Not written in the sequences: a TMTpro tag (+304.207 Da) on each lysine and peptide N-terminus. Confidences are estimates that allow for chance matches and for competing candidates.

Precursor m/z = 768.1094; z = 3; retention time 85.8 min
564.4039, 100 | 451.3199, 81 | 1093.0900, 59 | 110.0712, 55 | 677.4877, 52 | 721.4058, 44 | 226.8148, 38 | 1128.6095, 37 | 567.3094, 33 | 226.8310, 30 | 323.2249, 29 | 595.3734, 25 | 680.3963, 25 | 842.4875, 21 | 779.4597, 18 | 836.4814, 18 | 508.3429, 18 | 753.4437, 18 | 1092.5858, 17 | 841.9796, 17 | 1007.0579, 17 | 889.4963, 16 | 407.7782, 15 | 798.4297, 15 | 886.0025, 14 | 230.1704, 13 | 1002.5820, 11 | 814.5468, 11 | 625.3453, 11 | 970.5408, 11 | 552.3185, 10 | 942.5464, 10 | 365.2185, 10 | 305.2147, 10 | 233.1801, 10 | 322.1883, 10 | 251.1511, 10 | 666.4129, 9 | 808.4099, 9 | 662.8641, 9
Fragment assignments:
- 451.3199: y1
- 508.3429: y2
- 595.3734: y3
- 666.4129: y4
- 753.4437: y5
- 721.4058: b4
- 889.4963: b6
- 1002.5820: b7
- 305.2147: intact tag
Top candidate: TESVPAITYGLLSASGK [near certain]
Modifications: only the fixed ones; Elemental formula: C91[13C]14H174N20[15N]4O32; Error: -0.6 ppm; Intensity explained: 24%; Cleavages seen: 8 of 16; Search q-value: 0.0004; Protein: Uncharacterized protein (Bd2587, Q6MK27); Measured neutral mass: 2301.306 Da; Order taken from the database: T1-V4, P5-A6, T8-L12

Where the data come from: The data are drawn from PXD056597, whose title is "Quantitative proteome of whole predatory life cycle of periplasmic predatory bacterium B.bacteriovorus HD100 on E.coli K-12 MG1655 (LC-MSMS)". This one is from Bdellovibrio bacteriovorus HD100. Sample conditions: strain: HD100 and K-12 MG1655; material: cell pellet; genotype: wild type; medium: Ca/HEPES buffer. The peptides come from proteins digested with trypsin. Mass spectrometer used: Orbitrap Fusion Lumos.